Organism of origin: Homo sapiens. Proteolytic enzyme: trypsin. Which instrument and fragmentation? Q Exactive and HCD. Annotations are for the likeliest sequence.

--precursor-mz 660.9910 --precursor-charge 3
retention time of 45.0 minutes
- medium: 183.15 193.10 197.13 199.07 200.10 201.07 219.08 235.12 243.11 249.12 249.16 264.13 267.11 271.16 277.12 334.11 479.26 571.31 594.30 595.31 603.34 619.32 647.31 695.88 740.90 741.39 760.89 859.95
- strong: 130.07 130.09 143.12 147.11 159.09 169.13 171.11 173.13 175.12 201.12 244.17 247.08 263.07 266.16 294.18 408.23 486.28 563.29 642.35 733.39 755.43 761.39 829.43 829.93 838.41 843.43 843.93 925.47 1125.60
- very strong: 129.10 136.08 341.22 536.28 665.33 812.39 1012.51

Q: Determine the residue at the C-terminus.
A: Lysine [K].

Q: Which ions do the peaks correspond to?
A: y1 = 147.11, y2 = 294.18, y3 = 408.23, y4 = 479.26, y5 = 536.28, y6 = 665.33, y7 = 812.39, y9 = 1012.51, y10 = 1125.60, y12(2+) = 695.88, y15(2+) = 859.95, b2 = 263.07, b3 = 334.11, y1-H2O = 129.10, y1-NH3 = 130.09, y6-H2O = 647.31, b2-CH4SO = 199.07, internal GAN = 243.11

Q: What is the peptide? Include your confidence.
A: M(ox)DAQEHKISLFEGANFK
Conf.: 99%

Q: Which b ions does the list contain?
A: b2 and b3.

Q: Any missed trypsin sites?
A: missed=1; after K7.

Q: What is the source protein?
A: Beta-crystallin B1 (CRYBB1, P53674), residues 144 to 160.